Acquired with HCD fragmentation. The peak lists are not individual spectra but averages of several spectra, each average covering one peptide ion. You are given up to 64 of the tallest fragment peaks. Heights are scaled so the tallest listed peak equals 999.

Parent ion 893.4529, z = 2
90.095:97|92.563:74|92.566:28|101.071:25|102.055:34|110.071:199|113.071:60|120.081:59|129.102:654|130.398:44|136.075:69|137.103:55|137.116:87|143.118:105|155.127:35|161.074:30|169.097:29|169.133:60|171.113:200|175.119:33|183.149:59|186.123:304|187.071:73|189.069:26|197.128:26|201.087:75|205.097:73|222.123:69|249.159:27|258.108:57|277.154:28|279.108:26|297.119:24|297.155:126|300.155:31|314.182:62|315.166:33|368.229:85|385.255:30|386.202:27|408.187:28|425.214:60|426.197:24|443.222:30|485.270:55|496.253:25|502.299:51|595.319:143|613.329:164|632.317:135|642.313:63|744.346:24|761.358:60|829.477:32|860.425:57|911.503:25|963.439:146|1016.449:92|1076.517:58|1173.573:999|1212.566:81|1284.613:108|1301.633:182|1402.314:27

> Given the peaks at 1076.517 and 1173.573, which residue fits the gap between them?
The peaks are 97.056 apart, matching proline (P) with residue mass 97.053.

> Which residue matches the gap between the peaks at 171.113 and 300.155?
The interval measures 129.042 and matches glutamate (E), residue mass 129.043.

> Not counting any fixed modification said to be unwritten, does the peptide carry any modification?
Yes, the following: carbamidomethylation on C13.

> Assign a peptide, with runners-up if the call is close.
VAEGKQPICVESC[+57.0215]PLR
Match confidence: 0.99

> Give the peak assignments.
101.071 -> imm(Q); 102.055 -> imm(E); 143.118 -> a2+; 171.113 -> b2+; 175.119 -> y1+; 186.123 -> int(GK); 187.071 -> int(EG); 201.087 -> int(AE); 258.108 -> int(AEG); 297.155 -> int(EGK-H2O); 300.155 -> b3+; 314.182 -> int(GKQ); 315.166 -> int(EGK); 368.229 -> y3-NH3+; 385.255 -> y3+; 386.202 -> int(AEGK); 443.222 -> int(EGKQ); 485.270 -> b5+; 595.319 -> b6-H2O+; 613.329 -> b6+; 632.317 -> y5+; 642.313 -> y11-H2O++; 761.358 -> y6+; 860.425 -> y7+; 963.439 -> y8+; 1076.517 -> y9+; 1173.573 -> y10+; 1284.613 -> y11-NH3+; 1301.633 -> y11+

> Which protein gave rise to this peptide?
Probable anaerobic dimethyl sulfoxide reductase chain YnfG (ynfG, P0AAJ1), residues 133 to 148.